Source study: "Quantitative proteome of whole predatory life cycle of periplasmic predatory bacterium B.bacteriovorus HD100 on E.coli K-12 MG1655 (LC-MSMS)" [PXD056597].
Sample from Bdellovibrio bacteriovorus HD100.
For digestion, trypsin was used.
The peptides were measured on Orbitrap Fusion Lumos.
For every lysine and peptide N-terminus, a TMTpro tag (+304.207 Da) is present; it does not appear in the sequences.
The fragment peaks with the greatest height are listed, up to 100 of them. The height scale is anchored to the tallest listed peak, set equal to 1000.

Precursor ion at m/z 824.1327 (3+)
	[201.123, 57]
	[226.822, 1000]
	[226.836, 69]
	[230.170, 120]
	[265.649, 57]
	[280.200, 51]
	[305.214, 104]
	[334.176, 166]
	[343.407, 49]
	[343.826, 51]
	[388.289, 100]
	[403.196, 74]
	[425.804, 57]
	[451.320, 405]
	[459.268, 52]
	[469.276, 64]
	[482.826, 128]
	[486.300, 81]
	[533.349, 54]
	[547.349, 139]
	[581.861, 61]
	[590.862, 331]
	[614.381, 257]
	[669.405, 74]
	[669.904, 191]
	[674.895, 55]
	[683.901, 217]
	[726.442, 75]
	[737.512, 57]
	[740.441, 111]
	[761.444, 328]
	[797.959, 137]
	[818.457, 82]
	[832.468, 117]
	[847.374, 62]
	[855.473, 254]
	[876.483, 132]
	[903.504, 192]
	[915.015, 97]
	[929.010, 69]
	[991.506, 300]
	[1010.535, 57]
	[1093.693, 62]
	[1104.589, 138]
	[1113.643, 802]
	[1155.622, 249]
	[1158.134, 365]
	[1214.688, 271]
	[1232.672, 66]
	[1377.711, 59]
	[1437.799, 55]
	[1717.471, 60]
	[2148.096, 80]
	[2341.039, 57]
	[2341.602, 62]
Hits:
- KLNESWLDDFYK - high
Modifications: only the fixed ones; Theoretical neutral mass: 2469.3725 Da; Intensity explained: 42%; Cleavages seen: 11 of 11; Order taken from the database: none
Peak identities: 451.320: y1 +K | 614.381: y2 +Y | 761.444: y3 +F | 876.483: y4 +D | 991.506: y5 +D | 1104.589: y6 +L | 1377.711: y8 +SW | 737.512: b1 +K | 425.804: b2 2+ +L | 482.826: b3 2+ +N | 1093.693: b4 +E | 547.349: b4 2+ | 590.862: b5 2+ +S | 683.901: b6 2+ +W | 740.441: b7 2+ +L | 797.959: b8 2+ +D | 855.473: b9 2+ +D | 929.010: b10 2+ +F | 1010.535: b11 2+ +Y | 581.861: b5-H2O 2+ | 674.895: b6-H2O 2+ | 818.457: p-NH3 3+ | 305.214: intact tag